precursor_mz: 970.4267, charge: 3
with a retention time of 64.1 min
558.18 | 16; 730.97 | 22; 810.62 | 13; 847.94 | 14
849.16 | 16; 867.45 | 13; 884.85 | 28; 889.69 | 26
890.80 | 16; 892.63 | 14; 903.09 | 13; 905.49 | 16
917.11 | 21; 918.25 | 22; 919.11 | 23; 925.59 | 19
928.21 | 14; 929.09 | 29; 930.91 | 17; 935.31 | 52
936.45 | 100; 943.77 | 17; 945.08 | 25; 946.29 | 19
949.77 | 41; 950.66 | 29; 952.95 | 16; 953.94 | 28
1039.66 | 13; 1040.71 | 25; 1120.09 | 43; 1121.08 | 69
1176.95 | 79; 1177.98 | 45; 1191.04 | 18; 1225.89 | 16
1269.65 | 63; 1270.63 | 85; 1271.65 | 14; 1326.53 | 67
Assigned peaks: 810.62 y14²⁺, 1120.09 y19²⁺, 1176.95 y20²⁺, 1269.65 y21²⁺, 1326.53 y22²⁺, 558.18 b4, 918.25 b7, 867.45 b14²⁺
Putative peptide: [+57.0215]-NSLWIC[+57.0215]SNEEC[+57.0215]PGEC[+57.0215]LVTGQSHFK 35%
Neutral mass: 2908.258 Da

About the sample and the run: The peptides come from proteins digested with trypsin. For these spectra the fragmentation method was CID. Fragments were measured at unit resolution, so match them within 0.5 m/z.